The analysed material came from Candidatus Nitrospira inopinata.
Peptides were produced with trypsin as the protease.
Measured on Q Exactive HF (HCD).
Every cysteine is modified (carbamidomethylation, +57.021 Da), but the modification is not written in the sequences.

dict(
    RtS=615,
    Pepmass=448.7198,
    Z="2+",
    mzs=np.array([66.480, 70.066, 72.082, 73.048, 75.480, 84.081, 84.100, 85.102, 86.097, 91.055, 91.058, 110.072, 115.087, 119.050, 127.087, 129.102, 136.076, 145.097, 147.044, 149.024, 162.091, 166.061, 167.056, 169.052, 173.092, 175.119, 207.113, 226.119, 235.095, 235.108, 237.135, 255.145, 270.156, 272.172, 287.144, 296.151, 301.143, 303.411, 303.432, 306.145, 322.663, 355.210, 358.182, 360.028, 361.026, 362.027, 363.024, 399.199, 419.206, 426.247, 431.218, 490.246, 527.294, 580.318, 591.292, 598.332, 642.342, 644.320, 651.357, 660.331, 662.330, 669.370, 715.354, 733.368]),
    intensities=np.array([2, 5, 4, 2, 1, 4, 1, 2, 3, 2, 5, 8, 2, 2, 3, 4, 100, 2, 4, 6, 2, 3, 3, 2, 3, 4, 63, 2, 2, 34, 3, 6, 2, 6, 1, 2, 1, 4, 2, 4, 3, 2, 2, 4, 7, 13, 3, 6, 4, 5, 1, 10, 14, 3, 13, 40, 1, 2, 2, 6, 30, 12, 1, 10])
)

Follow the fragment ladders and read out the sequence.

With a charge of 2+, the precursor at m/z 448.7198 amounts to 895.425 Da as a neutral molecule.

The y series is read from the C-terminus and starts from water plus a proton (19.018):
y1 175.119: +156.101 = R
y2 272.172: +97.053 = P
y3 419.206: +147.034 = M(+15.99)
y4 490.246: +71.040 = A
y5 591.292: +101.046 = T
y6 662.330: +71.038 = A
y7 733.368: +71.038 = A
The whole peptide (MH+) lies 163.06 above the last y ion, matching Y

Here is the b series, read from the N-terminus and starting from a proton (1.007):
b2 235.108: +234.101 = a gap that fits A + Y, or F + S, or H + P (order open)
b3 306.145: +71.037 = A

The spectrum matches YAATAM[Oxidation]PR, whose calculated mass is 895.422 Da.

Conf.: confident, 99%
Peak annotations: Imm-P 70.066; Imm-Y 136.076; internal AT-28 145.097; internal AT 173.092; y1 175.119; a2 207.113; b2 235.108; y2-17 255.145; y2 272.172; y5-18^2 287.144; y5^2 296.151; b3 306.145; y6-18^2 322.663; y3-64 355.210; y7-18^2 358.182; y3 419.206; y4-64 426.247; y4 490.246; y5-64 527.294; y5 591.292; y6-64 598.332; y6-18 644.320; y6 662.330; y7-64 669.370; y7-18 715.354; y7 733.368